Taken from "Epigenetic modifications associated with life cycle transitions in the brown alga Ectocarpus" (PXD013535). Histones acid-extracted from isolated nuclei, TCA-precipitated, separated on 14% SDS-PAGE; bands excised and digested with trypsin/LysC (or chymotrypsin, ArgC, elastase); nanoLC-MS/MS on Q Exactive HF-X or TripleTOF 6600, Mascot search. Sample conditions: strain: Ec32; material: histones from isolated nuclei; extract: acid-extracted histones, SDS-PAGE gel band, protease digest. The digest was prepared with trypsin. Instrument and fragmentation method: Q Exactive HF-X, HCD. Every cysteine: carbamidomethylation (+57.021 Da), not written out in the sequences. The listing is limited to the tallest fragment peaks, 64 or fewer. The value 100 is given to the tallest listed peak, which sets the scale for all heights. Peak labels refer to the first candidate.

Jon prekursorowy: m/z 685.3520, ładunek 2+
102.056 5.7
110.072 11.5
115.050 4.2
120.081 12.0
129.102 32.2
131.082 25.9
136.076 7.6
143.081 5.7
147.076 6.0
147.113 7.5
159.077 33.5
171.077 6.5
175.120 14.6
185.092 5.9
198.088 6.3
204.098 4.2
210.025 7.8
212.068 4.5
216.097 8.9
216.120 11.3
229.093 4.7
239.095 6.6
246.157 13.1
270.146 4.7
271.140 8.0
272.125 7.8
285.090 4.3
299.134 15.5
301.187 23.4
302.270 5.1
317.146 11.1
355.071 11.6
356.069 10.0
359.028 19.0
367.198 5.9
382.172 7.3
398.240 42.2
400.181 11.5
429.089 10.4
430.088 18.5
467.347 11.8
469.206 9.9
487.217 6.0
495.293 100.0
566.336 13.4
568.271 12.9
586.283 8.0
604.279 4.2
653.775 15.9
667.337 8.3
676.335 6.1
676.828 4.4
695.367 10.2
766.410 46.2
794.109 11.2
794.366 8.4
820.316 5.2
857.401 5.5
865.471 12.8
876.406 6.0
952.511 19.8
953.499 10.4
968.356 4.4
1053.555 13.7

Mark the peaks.
495.293,y5
766.410,y8
398.240,y4
159.077,b2
129.102,y1-H2O
131.082,a2
301.187,y3
952.511,y10
299.134,b4-H2O
1053.555,y11
566.336,y6
865.471,y9
400.181,b5-H2O
317.146,b4
695.367,y7
216.097,b3
586.283,b7-H2O
272.125,int AEA
147.113,y1
198.088,b3-H2O
487.217,b6-H2O
102.056,imm. E
857.401,b10-H2O
115.050,int GG

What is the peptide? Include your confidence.
TGGTTSVAEAPPPGK (99%)

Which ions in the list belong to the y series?
y1, y3, y4, y5, y6, y7, y8, y9, y10 and y11.

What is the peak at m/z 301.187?
m/z 301.187 is labelled y3, which refers to the last 3 residues (PGK), charge 1+.

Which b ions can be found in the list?
b2, b3 and b4.

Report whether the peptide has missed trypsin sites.
Missed sites: 0.